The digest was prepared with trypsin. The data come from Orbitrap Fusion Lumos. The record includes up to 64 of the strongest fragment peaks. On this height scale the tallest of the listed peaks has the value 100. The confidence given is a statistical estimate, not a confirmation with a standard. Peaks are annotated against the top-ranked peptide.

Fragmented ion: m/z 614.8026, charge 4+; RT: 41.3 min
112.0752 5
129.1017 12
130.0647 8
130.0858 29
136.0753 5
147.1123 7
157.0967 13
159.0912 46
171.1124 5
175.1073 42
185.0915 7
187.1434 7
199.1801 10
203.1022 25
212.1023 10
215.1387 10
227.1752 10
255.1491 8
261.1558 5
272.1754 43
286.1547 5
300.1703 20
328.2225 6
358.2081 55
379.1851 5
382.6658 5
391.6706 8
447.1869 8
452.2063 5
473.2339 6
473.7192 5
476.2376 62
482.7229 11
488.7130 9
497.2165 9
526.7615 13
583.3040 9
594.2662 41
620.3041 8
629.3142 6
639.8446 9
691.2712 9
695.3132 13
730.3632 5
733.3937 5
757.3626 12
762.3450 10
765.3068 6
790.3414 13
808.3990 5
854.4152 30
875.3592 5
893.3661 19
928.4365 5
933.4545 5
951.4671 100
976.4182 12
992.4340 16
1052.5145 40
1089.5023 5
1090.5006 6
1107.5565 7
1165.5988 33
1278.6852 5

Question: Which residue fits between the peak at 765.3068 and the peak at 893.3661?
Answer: Taking the difference yields 128.0593, in agreement with glutamine (Q), residue mass 128.0586.

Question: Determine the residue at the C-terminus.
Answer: K (lysine).

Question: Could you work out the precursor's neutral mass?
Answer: Neutral mass = 4 × (m/z − 1.00728) = 2455.181 Da.

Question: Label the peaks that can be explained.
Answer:
y1 +K: 147.1123
y2 +N: 261.1558
y3 +P: 358.2081
y4 +D: 473.2339
y5 +F: 620.3041
y6 +H: 757.3626
y6++: 379.1851
y7 +P: 854.4152
y8 +P: 951.4671
y8++: 476.2376
y9 +T: 1052.5145
y9++: 526.7615
y10 +I: 1165.5988
y10++: 583.3040
y11 +I: 1278.6852
y11++: 639.8446
b2 +TT: 203.1022
b7: 765.3068
b8 +Q: 893.3661
b8++: 447.1869
b9 +V: 992.4340
y1-H2O: 129.1017
y1-NH3: 130.0858
y8-H2O: 933.4545
b2-H2O: 185.0915
b8-H2O: 875.3592
b9-CH4SO: 928.4365
a2: 175.1073
internal-IT-CO: 187.1434
internal-II-CO: 199.1801
internal-PN: 212.1023
internal-IT: 215.1387
internal-II: 227.1752
internal-WI-CO: 272.1754
internal-VW: 286.1547
internal-WI: 300.1703
internal-IIT: 328.2225
internal-PHFD: 497.2165
internal-PPHFD: 594.2662
W immonium: 159.0912

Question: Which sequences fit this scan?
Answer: TTDGKDM[+15.9949]QVWIITPPHFDPNK [0.99]

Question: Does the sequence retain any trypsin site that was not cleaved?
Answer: 1 in total, after K5.

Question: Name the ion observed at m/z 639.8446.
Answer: You are looking at y11++ at m/z 639.8446, which corresponds to the last 11 residues (IITPPHFDPNK), charge 2+.